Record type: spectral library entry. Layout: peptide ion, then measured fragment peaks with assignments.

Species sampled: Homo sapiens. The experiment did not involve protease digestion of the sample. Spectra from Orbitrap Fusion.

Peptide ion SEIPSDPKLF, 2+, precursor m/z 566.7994
120.08	4	Imm-F
126.05	4	?
129.10	20	?
136.08	15	?
154.05	5	?
157.10	2	int. PS-CO
166.09	7	y1
171.08	8	?
173.44	3	?
185.09	3	int. PS
189.09	51	a2
202.09	2	?
217.08	100	b2
221.09	2	?
226.16	65	int. PK
265.12	20	?
270.18	4	?
279.17	6	y2
282.11	6	int. PSD-H2O
286.10	3	?
293.11	22	?
300.12	19	int. PSD
305.68	2	?
310.67	4	?
311.24	3	?
319.68	4	?
321.23	9	?
330.17	4	b3
339.24	31	int. PKL
341.15	2	?
341.18	9	int. DPK
357.25	3	?
364.21	9	?
397.17	3	int. PSDP
402.22	27	y7++
407.27	8	y3
413.20	5	int. IPSD
454.27	5	int. DPKL
486.31	2	y4-H2O
501.32	7	?
504.32	81	y4
507.26	3	?
510.26	2	?
523.29	4	y9++
525.27	23	int. PSDPK
541.30	8	?
610.36	7	?
619.35	5	y5
620.34	27	?
628.34	11	?
630.36	7	?
638.35	35	int. PSDPKL
706.38	12	y6
710.38	3	?
727.41	65	?
730.34	2	?
741.43	3	?
771.42	3	?
772.42	5	?
785.42	5	y7-H2O
803.43	69	y7
840.50	22	?
916.52	6	y8
969.54	5	?
P(correct): 0.99

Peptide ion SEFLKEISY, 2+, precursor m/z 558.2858
102.05	11	Imm-E
120.08	54	Imm-F
126.06	21	?
129.10	49	?
132.10	6	?
136.08	61	Imm-Y
144.07	6	?
154.05	24	?
165.05	38	?
171.08	27	?
173.13	11	int. IS-CO
173.44	5	?
182.08	79	y1
189.09	100	a2
197.13	6	?
201.12	6	int. IS
207.11	6	?
215.14	27	int. EI-CO
217.08	77	b2
223.11	15	?
233.17	19	int. FL-CO
240.13	12	int. KE-H2O
242.19	16	int. LK
243.13	24	int. EI
251.10	7	y2-H2O
258.14	8	int. KE
261.16	7	int. FL
269.11	47	y2
353.22	11	int. LKE-H2O
364.15	52	b3
371.23	29	int. LKE
389.25	10	int. FLK
399.22	14	?
440.25	11	?
449.24	6	a4
458.26	20	int. KEIS
477.23	14	b4
484.31	9	int. LKEI
500.29	19	?
518.30	60	int. EFLK
571.35	8	?
603.39	10	?
605.33	8	b5
613.33	10	?
629.33	6	?
631.38	33	?
639.34	44	y5
659.37	8	?
714.38	5	?
716.36	25	b6-H2O
718.42	14	?
734.37	56	b6
742.37	9	?
752.42	20	y6
760.39	8	?
774.40	16	?
827.47	9	?
847.46	14	b7
855.46	19	?
873.47	82	?
899.49	18	y7
934.49	7	b8
984.50	23	?
1002.51	35	?
P(correct): 0.99

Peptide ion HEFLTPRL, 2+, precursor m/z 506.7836
110.07	97	Imm-H
120.08	14	Imm-F
129.10	28	?
136.08	13	?
143.12	11	?
159.11	40	?
173.13	3	?
173.44	21	?
175.12	7	?
187.11	20	?
194.09	4	?
199.18	3	?
211.14	4	?
215.14	4	int. LT
219.15	3	?
221.10	13	?
222.09	5	?
237.14	3	?
239.11	31	a2
249.10	9	b2-H2O
249.12	5	?
255.15	4	?
267.11	33	b2
271.18	4	y2-NH3
284.82	3	?
313.71	3	?
313.73	4	?
313.76	5	?
368.23	24	y3-NH3
385.26	7	y3
396.17	19	b3-H2O
401.21	6	?
401.29	4	?
414.18	4	b3
417.66	4	?
442.28	4	?
450.24	18	?
469.28	5	y4-NH3
486.31	13	y4
589.35	6	?
594.40	4	?
599.39	14	y5
611.42	42	?
633.37	42	?
646.26	4	?
670.38	6	?
702.43	8	?
712.47	15	?
744.40	5	?
746.46	100	y6
762.42	26	?
796.01	4	?
807.55	6	?
814.52	7	?
825.56	36	?
831.48	7	?
841.46	12	?
844.39	4	?
857.49	8	y7-H2O
871.48	4	?
871.59	5	?
875.50	82	y7
885.56	16	?
968.10	4	?
P(correct): 0.99

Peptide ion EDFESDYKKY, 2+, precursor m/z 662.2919
101.13	2	?
101.25	3	?
102.05	19	a1
102.70	3	?
105.59	3	?
107.63	3	?
108.30	3	?
109.41	3	?
109.43	3	?
109.77	4	?
117.94	3	?
120.08	96	Imm-F
129.10	100	?
133.98	4	?
136.08	27	Imm-Y
159.58	4	?
163.78	4	?
164.34	4	?
170.01	4	?
173.44	27	?
173.45	5	?
181.06	9	?
199.07	23	?
217.08	14	a2
225.77	6	?
227.07	28	b2-H2O
230.15	10	?
231.55	5	?
235.11	9	?
245.08	37	b2
246.18	7	?
249.12	8	int. FE-CO
257.20	13	int. KK
277.12	24	int. FE
292.17	27	y2-H2O
297.91	6	?
310.18	40	y2
314.98	12	?
315.01	14	?
315.03	7	?
315.05	7	?
315.20	9	?
346.14	14	?
347.23	11	?
392.15	9	b3
416.25	13	?
438.27	13	y3
447.30	9	?
472.24	8	?
495.17	8	int. ESDY
503.18	9	b4-H2O
540.26	28	y8++
545.35	14	?
563.27	8	?
601.34	14	y4
622.32	23	?
695.46	16	?
751.37	9	?
803.40	48	y6
874.90	11	?
875.02	13	?
932.44	27	y7
P(correct): 0.99

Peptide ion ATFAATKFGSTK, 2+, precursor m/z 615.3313
110.07	6	?
118.68	2	?
119.05	3	?
120.08	52	Imm-F
123.32	3	?
129.10	25	y1-H2O
133.51	3	?
133.52	4	?
133.53	4	?
145.10	5	a2
147.11	10	y1
156.27	3	?
160.07	3	?
160.60	3	?
166.78	3	?
173.09	4	b2
173.44	39	?
173.45	4	?
182.08	3	?
191.12	4	?
226.16	5	?
292.48	4	?
302.15	28	b3-H2O
313.92	7	?
313.95	9	?
313.97	7	?
313.99	9	?
320.16	7	b3
322.87	5	?
391.20	7	b4
392.22	8	y4
403.98	5	?
417.97	6	?
455.75	13	y9++
477.80	6	?
486.33	18	?
502.31	28	?
521.27	7	y5-H2O
529.29	24	y10++
539.29	24	y5
597.38	23	?
701.01	6	?
768.43	42	y7
839.46	86	y8
871.98	10	?
872.10	14	?
872.19	12	?
910.50	100	y9
1057.57	42	y10
P(correct): 0.99